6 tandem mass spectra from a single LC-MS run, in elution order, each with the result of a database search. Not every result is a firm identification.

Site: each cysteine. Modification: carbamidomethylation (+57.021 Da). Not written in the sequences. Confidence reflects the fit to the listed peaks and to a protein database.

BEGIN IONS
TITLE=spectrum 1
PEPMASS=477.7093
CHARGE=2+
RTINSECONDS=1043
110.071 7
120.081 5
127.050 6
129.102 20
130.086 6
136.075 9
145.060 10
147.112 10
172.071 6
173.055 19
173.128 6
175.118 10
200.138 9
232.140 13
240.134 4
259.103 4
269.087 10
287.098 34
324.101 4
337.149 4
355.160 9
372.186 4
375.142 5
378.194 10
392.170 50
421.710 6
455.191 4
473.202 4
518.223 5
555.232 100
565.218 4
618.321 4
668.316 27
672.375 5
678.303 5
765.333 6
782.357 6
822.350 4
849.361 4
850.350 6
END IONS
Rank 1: no reliable match

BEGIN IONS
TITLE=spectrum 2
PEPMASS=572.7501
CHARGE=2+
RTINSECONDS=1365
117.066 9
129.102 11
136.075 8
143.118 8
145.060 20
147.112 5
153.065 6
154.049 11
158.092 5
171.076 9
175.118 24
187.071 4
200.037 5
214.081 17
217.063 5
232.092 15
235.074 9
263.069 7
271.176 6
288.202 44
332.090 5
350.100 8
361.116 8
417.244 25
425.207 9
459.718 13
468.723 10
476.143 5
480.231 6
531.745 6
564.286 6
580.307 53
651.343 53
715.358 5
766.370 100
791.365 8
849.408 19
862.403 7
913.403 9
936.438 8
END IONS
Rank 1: not identified

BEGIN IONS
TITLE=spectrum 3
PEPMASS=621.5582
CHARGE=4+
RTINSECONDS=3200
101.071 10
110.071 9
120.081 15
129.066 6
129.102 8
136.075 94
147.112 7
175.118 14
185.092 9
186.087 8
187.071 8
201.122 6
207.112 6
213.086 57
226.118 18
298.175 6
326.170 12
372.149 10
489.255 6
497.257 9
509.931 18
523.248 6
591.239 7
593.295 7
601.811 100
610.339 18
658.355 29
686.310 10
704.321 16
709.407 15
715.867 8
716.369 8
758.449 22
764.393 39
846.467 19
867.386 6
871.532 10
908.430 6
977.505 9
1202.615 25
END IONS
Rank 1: unassigned

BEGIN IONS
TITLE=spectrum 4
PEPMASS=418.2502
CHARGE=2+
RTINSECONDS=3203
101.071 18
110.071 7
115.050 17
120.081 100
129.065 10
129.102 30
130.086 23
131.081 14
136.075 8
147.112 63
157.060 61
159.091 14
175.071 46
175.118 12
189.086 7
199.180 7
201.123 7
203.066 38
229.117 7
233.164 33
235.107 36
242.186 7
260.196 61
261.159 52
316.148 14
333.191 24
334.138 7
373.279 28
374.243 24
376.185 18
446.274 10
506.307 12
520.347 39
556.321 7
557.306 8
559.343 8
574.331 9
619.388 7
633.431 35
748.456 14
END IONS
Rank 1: SDLFILK (prob. 0.98)
PTMs: none | Chemical formula: C40H66N8O11 | Calculated monoisotopic mass: 834.4851 Da | Error: +0.9 ppm
Matched peaks:
m/z 147.112: y1
m/z 260.196: y2
m/z 373.279: y3
m/z 520.347: y4
m/z 633.431: y5
m/z 748.456: y6
m/z 203.066: b2
m/z 316.148: b3
m/z 129.102: y1-H2O
m/z 130.086: y1-NH3
m/z 242.186: y2-H2O
m/z 175.071: a2
m/z 201.123: int(DL-CO)
m/z 229.117: int(DL)
m/z 233.164: int(LF-CO)
m/z 261.159: int(LF)
m/z 374.243: int(LFI)
m/z 376.185: int(DLF)
m/z 120.081: immonium F

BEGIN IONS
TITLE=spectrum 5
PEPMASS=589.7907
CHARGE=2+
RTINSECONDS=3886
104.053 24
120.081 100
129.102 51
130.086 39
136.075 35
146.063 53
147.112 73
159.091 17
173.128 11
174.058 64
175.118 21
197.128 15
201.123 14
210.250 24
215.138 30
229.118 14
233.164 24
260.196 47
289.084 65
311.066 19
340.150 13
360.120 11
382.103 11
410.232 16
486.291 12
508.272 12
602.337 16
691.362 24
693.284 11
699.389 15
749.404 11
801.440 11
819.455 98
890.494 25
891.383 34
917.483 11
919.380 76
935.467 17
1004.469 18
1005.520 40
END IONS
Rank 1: [Acetyl]-MDLETTWLK (prob. 0.45)
Matched peaks:
m/z 147.112: y1
m/z 260.196: y2
m/z 890.494: y7
m/z 1005.520: y8
m/z 174.058: b1
m/z 289.084: b2
m/z 919.380: b7
m/z 129.102: y1-H2O
m/z 130.086: y1-NH3
m/z 146.063: a1
m/z 891.383: a7
m/z 201.123: int(DL-CO)
m/z 229.118: int(DL)
m/z 104.053: immonium M
m/z 159.091: immonium W

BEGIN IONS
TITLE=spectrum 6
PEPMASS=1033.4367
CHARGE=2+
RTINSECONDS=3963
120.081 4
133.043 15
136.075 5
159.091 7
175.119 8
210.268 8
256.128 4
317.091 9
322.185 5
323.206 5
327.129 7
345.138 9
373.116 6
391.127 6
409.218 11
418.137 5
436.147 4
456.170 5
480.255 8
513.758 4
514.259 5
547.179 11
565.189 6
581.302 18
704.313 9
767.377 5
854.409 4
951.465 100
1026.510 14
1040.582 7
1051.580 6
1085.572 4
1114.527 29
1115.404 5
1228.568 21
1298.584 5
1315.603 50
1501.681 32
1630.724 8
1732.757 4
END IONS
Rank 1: no peptide assigned

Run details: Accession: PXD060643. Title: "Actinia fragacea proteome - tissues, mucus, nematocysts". Biological source: Actinia fragacea. Proteins were subjected to digestion with trypsin. MS instrument: Q Exactive HF.